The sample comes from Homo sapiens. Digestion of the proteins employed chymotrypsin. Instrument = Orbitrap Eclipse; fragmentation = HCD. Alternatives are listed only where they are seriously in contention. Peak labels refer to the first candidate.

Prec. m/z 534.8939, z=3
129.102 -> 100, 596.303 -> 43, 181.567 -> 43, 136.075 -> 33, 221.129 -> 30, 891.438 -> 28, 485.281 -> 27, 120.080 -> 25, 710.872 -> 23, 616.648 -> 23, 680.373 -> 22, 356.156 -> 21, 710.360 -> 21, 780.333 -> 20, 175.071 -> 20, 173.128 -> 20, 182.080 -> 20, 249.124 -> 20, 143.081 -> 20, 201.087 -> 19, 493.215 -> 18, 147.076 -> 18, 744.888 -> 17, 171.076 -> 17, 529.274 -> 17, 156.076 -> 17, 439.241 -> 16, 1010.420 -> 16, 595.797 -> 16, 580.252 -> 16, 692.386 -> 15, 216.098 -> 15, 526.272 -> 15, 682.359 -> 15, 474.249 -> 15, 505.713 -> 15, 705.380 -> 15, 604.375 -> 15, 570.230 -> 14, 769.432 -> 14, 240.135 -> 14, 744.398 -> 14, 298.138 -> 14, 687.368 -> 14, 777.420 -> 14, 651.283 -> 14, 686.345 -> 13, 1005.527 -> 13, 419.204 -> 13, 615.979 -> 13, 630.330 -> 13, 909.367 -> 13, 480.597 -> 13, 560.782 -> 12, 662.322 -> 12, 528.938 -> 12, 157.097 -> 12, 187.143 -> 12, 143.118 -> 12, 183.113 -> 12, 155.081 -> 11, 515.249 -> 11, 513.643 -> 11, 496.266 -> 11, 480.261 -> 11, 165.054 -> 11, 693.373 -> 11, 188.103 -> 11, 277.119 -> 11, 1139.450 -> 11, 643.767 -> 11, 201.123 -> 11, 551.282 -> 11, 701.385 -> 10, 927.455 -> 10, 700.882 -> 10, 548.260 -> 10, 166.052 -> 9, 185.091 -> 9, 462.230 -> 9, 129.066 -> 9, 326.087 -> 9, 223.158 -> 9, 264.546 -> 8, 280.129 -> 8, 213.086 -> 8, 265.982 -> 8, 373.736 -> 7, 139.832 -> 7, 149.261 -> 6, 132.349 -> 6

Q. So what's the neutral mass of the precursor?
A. 1601.660 Da. Working: subtract the proton mass 1.00728 from the m/z, then multiply by 3.

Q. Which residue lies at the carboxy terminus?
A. Alanine, written A.

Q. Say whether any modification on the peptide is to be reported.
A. None to report.

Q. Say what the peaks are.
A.
- 356.156: y3+ +HEA
- 493.215: y4+ +H
- 580.252: y5+ +S
- 651.283: y6+ +A
- 780.333: y7+ +E
- 909.367: y8+ +E
- 1010.420: y9+ +T
- 505.713: y9++
- 1139.450: y10+ +E
- 570.230: y10++
- 643.767: y11++ +F
- 216.098: b2+ +NT
- 201.087: y2-H2O+
- 188.103: a2+
- 120.080: imm(F)

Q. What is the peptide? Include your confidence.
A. NTTFETEEASHHEA
P(correct): 99%
Other contenders: -

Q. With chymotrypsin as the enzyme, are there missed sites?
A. 1 missed, following F4.

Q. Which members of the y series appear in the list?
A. y3, y4, y5, y6, y7, y8, y9, y10 and y11.

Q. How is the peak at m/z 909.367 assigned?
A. m/z 909.367 is y8+: the last 8 residues (EEASHHEA), charge 1+.

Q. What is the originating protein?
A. Septin-8 (SEPTIN8, Q92599), residues 66 to 79.